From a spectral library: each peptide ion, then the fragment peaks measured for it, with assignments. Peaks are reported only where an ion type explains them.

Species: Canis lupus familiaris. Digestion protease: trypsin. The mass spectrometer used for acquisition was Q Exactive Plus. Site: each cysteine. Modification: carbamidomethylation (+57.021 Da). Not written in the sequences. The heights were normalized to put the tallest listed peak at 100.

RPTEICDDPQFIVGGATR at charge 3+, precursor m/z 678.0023
173.0928	2	AT internal
175.1190	18	y1
185.1651	7	IV-CO internal
198.1238	5	PQ-CO internal
213.1601	2	IV internal
214.1187	2	VGG internal
226.1186	33	PQ internal
230.1142	3	GAT internal
233.1649	11	FI-CO internal
254.1621	6	b2
259.1398	9	y2-NH3
261.1595	6	FI internal
276.0651	4	CD internal
276.1665	2	y2
287.1352	3	GGAT internal
341.1467	3	DPQ internal
347.2024	2	y3
373.1856	6	PQF internal
391.0914	6	CDD internal
404.2249	9	y4
456.2564	2	a4
461.2467	63	y5
484.2519	16	b4
560.3153	76	y6
569.3399	5	a5
597.3361	16	b5
673.3988	46	y7
757.3633	6	b6
820.4678	47	y8
872.3920	16	b7
931.4962	7	y9-NH3
948.5273	7	y9
987.4205	100	b8
1045.5721	3	y10
1084.4703	4	b9
1184.5336	6	a10
1212.5321	28	b10
1331.6062	5	a11
1359.6011	4	b11
Match confidence: 99%

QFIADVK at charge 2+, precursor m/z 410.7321
72.0814	34	imm. V
84.0449	12	imm. Q-NH3
84.0813	25	imm. K-NH3
86.0969	100	imm. L/I
88.0395	3	imm. D
101.0713	7	a1
120.0809	47	imm. F
129.1023	32	y1-H2O
147.1128	31	y1
157.1339	2	IA-CO internal
185.1285	2	IA internal
246.1810	32	y2
248.1392	5	a2
258.1239	12	b2-H2O
300.1555	6	IAD internal
361.2082	4	y3
372.1945	2	b3-NH3
432.2455	12	y4
442.2469	4	b4-H2O
545.3300	5	y5
557.2712	11	b5-H2O
Match confidence: 99%

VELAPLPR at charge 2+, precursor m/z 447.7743
70.0658	28	imm. P
72.0814	100	imm. V
86.0969	72	imm. L/I
102.0553	19	imm. E
112.0872	3	imm. R-NH3
157.1337	5	LA-CO internal
169.0969	3	AP internal
175.1189	15	y1
183.1491	6	PL-CO internal
185.1284	4	LA internal
201.1234	61	a2
211.1440	5	PL internal
215.1389	7	EL-CO internal
229.1182	68	b2
241.6579	18	y4^2+
243.1339	4	EL internal
255.1456	26	y2-NH3
272.1716	16	y2
282.1822	3	LAP internal
342.2017	10	b3
385.2549	3	y3
482.3085	53	y4
553.3453	24	y5
666.4301	43	y6
795.4711	10	y7
Match confidence: 99%

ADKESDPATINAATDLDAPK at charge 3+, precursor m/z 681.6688
141.1018	10	PA-CO internal
147.1127	40	y1
155.0810	12	AT-H2O internal
159.0763	12	a2
169.0976	16	PA internal
173.0918	11	AT internal
186.0876	21	NA internal
187.0709	14	b2
187.1437	29	TI-CO internal
201.1230	16	DL-CO internal
213.0870	10	DP internal
215.1389	15	TI internal
228.1348	17	IN internal
229.1183	13	DL internal
244.1654	100	y2
252.1340	24	PAT-H2O internal
257.1235	9	NAA internal
270.1443	11	PAT internal
297.1554	9	b3-H2O
315.2024	44	y3
344.1445	10	DLD internal
430.2300	23	y4
444.2097	17	b4
460.2043	10	DKES internal
543.3146	23	y5
568.3071	10	PATINA internal
646.2612	74	b6
658.3436	25	y6
743.3148	20	b7
759.3878	61	y7
814.3575	32	b8
830.4250	67	y8
897.3958	50	b9-H2O
901.4645	32	y9
915.4064	55	b9
998.4872	16	y10-NH3
1015.5058	53	y10
1028.4807	10	b10
Match confidence: 99%